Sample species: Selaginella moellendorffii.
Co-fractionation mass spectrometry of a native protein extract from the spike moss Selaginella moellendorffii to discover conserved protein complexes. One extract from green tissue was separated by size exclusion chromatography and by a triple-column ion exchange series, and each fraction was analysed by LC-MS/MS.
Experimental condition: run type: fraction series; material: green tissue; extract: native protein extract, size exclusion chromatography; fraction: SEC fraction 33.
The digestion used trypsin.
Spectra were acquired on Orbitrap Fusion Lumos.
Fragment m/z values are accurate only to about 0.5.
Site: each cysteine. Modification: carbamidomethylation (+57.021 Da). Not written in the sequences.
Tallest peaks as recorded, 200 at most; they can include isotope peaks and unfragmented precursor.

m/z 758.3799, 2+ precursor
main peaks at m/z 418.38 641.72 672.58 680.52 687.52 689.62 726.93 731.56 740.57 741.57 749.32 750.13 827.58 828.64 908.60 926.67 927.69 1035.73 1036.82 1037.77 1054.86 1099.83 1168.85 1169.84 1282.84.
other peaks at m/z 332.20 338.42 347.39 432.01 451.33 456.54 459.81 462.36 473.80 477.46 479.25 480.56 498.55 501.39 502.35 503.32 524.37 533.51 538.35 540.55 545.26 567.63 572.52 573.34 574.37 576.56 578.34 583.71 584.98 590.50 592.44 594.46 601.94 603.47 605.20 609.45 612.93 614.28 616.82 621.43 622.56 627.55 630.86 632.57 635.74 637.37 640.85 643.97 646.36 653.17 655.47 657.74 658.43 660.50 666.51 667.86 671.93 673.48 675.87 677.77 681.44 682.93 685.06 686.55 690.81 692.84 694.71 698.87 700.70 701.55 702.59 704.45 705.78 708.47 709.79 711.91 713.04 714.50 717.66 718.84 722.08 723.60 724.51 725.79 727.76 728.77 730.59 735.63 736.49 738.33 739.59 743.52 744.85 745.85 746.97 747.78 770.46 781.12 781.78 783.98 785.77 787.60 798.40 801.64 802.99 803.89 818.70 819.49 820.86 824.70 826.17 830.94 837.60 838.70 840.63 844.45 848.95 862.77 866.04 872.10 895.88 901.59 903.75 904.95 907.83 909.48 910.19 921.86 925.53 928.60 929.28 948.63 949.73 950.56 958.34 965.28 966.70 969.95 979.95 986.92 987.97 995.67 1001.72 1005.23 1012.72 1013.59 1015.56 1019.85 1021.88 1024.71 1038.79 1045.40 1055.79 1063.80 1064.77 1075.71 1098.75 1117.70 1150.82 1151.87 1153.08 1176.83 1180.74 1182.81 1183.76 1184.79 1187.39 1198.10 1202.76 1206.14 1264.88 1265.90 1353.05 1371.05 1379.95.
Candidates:
  FSLNQVM[Oxidation]FDALSK: firm, 99%
Monoisotopic mass: 1514.7439 Da
Precursor mass error: +0.9 ppm
Bonds covered: 11 of 12
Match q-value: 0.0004
Measured neutral mass: 1514.745 Da
Order not shown by the fragments: S12-K13
Peaks accounted for: 926.67 [y8] | 827.58 [y7] | 749.32 [precursor-H2O++] | 1168.85 [y10] | 641.72 [y11++] | 927.69 [y8 13C] | 1169.84 [y10 13C] | 1054.86 [y9] | 680.52 [y6] | 689.62 [b6] | 418.38 [y4] | 1282.84 [b11] | 828.64 [y7 13C] | 672.58 [b6-NH3] | 590.50 [b5] | 685.06 [y12++] | 533.51 [y5] | 1055.79 [y9 13C] | 573.34 [b5-NH3] | 1098.75 [b9] | 966.70 [b8-NH3] | 572.52 [b5-H2O] | 462.36 [b4] | 347.39 [y3] | 681.44 [y6 13C] | 673.48 [b6-NH3 13C] | 690.81 [b6 13C]